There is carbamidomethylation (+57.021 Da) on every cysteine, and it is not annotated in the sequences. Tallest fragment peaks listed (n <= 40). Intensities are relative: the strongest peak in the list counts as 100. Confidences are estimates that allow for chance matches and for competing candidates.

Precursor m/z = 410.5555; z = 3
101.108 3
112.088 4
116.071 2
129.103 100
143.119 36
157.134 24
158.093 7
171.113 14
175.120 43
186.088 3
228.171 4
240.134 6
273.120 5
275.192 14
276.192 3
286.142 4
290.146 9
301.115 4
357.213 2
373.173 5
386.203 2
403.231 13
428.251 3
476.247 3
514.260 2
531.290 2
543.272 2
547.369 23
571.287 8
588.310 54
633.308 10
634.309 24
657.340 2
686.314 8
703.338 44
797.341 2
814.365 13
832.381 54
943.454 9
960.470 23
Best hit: VAVKEN[Deamidated]GQLDR
Certainty: very strong, 99%
Modifications: deamidation on N6 | Calculated mass: 1228.6412 Da | Share of listed intensity explained: 63% | Backbone bonds with an ion: 9 of 10 | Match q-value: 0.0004 | Precursor neutral mass: 1228.645 Da | Order not shown by the fragments: V1-A2
Assigned peaks: 101.108 = imm(K), 112.088 = imm(R-NH3), 143.119 = a2, 158.093 = y1-NH3, 171.113 = b2, 175.120 = y1, 186.088 = internal-GQ, 228.171 = internal-VK, 273.120 = y2-NH3, 290.146 = y2, 301.115 = internal-N[Deamidated]GQ, 357.213 = internal-VKE, 373.173 = internal-KEN[Deamidated], 386.203 = y3-NH3, 403.231 = y3, 428.251 = internal-AVKE, 514.260 = y4-NH3, 531.290 = y4, 571.287 = y5-NH3, 588.310 = y5, 686.314 = y6-NH3, 703.338 = y6, 814.365 = y7-H2O, 832.381 = y7, 943.454 = y8-NH3, 960.470 = y8

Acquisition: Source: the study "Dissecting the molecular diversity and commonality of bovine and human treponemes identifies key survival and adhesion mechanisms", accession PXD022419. Recorded for this sample: organism: Treponema sp. T19; material: cell pellet. Digestion was done with trypsin. The experiment used Q Exactive as its mass spectrometer.